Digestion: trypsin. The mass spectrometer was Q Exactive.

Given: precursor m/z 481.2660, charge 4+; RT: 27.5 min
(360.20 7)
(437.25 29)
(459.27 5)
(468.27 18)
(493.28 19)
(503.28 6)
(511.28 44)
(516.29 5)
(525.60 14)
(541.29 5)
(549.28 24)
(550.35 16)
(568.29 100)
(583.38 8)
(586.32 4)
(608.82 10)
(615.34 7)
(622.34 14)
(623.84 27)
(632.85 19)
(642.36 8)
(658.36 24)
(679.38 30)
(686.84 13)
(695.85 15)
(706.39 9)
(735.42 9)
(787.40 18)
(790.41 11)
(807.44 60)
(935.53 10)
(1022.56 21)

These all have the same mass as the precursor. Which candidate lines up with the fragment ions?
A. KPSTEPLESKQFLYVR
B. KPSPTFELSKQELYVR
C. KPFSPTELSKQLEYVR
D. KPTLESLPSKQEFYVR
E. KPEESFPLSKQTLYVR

KPSPTFELSKQELYVR, labeled B. b and y ions matched: 1 for A, 12 for B, 10 for C, 1 for D and 1 for E.

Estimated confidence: very strong
What each peak is: y(3) (437.25); y(7)-H2O++ (459.27); y(7)++ (468.27); b(5)-H2O (493.28); y(8)-NH3++ (503.28); b(5) (511.28); b(11)++ (622.34); y(10)-H2O++ (623.84); y(10)++ (632.85); b(6) (658.36); y(5) (679.38); y(11)++ (706.39); b(7) (787.40); y(6)-NH3 (790.41); y(6) (807.44); y(7) (935.53); y(8) (1022.56)